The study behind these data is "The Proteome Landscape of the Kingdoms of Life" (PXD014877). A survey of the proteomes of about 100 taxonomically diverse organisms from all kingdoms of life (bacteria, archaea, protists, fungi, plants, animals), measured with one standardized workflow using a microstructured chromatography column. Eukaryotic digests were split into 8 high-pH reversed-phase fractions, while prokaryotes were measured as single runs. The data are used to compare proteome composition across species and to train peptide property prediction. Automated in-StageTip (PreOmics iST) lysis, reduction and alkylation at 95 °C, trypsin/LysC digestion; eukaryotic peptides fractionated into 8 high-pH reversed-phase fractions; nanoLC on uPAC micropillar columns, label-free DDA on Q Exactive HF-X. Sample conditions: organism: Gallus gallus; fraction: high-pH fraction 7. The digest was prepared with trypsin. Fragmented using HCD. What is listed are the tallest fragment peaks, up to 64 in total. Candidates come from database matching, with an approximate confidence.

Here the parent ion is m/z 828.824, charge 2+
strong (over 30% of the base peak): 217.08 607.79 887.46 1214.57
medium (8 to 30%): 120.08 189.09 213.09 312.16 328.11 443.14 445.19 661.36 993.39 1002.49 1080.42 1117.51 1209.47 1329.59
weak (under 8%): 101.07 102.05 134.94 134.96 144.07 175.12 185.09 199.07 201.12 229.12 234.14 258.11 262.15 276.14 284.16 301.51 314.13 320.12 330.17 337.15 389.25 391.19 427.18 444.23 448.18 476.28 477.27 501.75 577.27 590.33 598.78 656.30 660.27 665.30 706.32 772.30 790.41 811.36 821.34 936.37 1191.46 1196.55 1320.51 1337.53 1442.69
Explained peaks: 101.07 (imm(Q)); 102.05 (imm(E)); 120.08 (imm(F)); 175.12 (y(1)); 262.15 (y(2)); 320.12 (b(3)); 391.19 (y(3)); 448.18 (b(4)); 577.27 (y(4)); 660.27 (y(11)-H2O^2); 706.32 (y(5)); 821.34 (y(6)); 936.37 (y(7)); 993.39 (y(8)); 1080.42 (y(9)); 1191.46 (y(10)-H2O); 1209.47 (y(10)); 1320.51 (y(11)-NH3); 1337.53 (y(11))
Sequences that fit:
1. N(deam)GFQESGDDEWESR: 85%
Modifications: deamidation on N1 | Molecular formula: C68H93N19O30 | Intensity explained: 14% | Bonds covered: 11 of 13 | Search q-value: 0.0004